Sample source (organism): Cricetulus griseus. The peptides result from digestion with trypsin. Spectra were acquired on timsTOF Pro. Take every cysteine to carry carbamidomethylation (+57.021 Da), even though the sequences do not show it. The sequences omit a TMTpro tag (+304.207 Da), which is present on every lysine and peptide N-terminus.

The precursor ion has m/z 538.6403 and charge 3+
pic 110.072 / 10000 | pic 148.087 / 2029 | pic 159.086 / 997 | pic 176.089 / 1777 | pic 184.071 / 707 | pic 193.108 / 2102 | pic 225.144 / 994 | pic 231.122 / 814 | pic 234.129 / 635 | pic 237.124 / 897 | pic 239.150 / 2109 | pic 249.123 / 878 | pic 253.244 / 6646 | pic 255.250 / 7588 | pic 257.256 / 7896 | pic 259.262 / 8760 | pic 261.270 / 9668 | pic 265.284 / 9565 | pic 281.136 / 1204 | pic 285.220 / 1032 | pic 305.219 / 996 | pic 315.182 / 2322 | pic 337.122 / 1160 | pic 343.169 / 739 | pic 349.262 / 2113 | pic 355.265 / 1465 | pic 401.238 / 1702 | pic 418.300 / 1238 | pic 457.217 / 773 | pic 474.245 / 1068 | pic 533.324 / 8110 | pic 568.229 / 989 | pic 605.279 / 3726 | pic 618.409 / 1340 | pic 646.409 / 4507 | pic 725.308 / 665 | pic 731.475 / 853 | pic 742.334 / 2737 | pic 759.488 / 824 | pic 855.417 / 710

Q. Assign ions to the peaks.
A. 474.245 is y4+ | 605.279 is y5+ | 742.334 is y6+ | 855.417 is y7+ | 418.300 is b1+ | 533.324 is b2+ | 646.409 is b3+ | 759.488 is b4+ | 343.169 is y3-NH3+ | 457.217 is y4-NH3+ | 725.308 is y6-NH3+ | 618.409 is a3+ | 110.072 is H immonium

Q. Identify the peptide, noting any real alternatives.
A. LDLLLHMNNAR, very strong

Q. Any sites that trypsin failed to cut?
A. No missed sites.

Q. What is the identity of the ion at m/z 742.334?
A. For m/z 742.334, the assignment is y6+: the last 6 residues (HMNNAR), charge 1+.

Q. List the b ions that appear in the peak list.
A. b1, b2, b3 and b4.